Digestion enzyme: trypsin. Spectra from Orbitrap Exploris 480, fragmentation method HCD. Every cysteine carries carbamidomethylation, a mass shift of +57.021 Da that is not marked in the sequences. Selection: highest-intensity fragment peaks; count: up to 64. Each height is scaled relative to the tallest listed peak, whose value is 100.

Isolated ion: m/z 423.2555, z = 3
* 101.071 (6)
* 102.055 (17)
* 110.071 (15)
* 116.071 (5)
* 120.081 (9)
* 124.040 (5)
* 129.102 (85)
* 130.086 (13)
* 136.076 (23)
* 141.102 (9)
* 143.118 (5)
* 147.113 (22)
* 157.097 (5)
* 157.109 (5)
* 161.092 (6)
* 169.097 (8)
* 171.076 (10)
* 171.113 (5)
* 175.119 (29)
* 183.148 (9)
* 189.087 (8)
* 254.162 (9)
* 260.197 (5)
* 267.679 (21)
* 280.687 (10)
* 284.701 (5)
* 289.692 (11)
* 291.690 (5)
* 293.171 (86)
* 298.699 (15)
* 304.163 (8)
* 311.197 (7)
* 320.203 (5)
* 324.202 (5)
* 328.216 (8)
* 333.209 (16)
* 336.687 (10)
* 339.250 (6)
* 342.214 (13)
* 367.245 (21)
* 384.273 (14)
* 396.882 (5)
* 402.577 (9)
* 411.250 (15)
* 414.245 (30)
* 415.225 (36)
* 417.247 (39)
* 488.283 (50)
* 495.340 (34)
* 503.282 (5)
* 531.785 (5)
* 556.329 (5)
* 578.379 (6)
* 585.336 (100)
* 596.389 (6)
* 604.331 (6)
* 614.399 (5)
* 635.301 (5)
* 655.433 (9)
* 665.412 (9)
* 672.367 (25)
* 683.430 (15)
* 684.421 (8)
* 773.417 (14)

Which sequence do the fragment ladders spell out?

Precursor record: m/z 423.2555 | charge 3+ | neutral mass 1266.745 Da.

Stepping through the y ions from the C-terminus, beginning from water plus a proton (19.018):
y1 175.119: +156.101 = R
y2 304.163: +129.044 = E
y3 417.247: +113.084 = L/I
y4 488.283: +71.036 = A
y5 585.336: +97.053 = P
y6 672.367: +87.031 = S
y7 773.417: +101.050 = T
Intact peptide (MH+) less the final y ion: 494.33 = an unread stretch

b ladder (N-terminus first), start = proton (1.007):
b2 254.162: +253.155 = a gap that fits P + R (order open)
b3 367.245: +113.083 = L/I
b4 495.340: +128.095 = K
b5 596.389: +101.049 = T

The steps fix [gap 253.155]LKTSPALER, where a mass stands for residues that they leave open. Leu and Ile weigh the same, so both are written L.

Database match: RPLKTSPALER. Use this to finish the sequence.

253.155: RP, 253.154 by calculation
The whole peptide comes to 1266.741 Da, against 1266.745 measured.

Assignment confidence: 99%
Peak identities: imm E (102.055) | internal PA-CO (141.102) | y1-H2O (157.109) | internal TS-CO (161.092) | internal PA (169.097) | internal TS-H2O (171.076) | y1 (175.119) | internal TS (189.087) | b2 (254.162) | b5-H2O^2+ (289.692) | y5^2+ (293.171) | b5^2+ (298.699) | y2 (304.163) | b6-H2O^2+ (333.209) | y6^2+ (336.687) | a3 (339.250) | b6^2+ (342.214) | b3 (367.245) | y3 (417.247) | y4 (488.283) | b4 (495.340) | y10^2+ (556.329) | b5-H2O (578.379) | y5 (585.336) | b5 (596.389) | b6-H2O (665.412) | y6 (672.367) | y7 (773.417)